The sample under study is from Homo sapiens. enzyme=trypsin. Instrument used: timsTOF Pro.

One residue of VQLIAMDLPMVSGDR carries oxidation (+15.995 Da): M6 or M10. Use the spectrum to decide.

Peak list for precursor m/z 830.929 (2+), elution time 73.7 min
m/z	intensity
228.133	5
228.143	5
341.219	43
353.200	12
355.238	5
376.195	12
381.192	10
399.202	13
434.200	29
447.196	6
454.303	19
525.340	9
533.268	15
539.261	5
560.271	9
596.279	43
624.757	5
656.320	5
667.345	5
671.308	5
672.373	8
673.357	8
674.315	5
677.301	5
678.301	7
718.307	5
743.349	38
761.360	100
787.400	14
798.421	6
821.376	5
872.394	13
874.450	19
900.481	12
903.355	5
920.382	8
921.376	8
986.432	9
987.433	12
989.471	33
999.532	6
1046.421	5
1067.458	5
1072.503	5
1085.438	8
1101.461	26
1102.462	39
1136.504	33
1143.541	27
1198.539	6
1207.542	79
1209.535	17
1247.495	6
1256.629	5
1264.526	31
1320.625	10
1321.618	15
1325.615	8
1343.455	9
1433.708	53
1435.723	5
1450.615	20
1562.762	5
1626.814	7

y7 at 761.360, y8 at 874.450 and y9 at 989.471 can be matched with the modification on M6, but not with it on M10. VQLIAM(ox)DLPMVSGDR, modified at M6.

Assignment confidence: 99%
Assigned peaks:
- b2, 228.133
- b3, 341.219
- y4, 434.200
- b4, 454.303
- b5, 525.340
- y5, 533.268
- b6, 672.373
- y7-H2O, 743.349
- y7, 761.360
- b7, 787.400
- y8, 874.450
- b8, 900.481
- y9, 989.471
- y10-CH4SO, 1072.503
- y10, 1136.504
- y11-CH4SO, 1143.541
- y11, 1207.542
- y12-CH4SO, 1256.629
- y12, 1320.625
- y12 iso1, 1321.618
- y13, 1433.708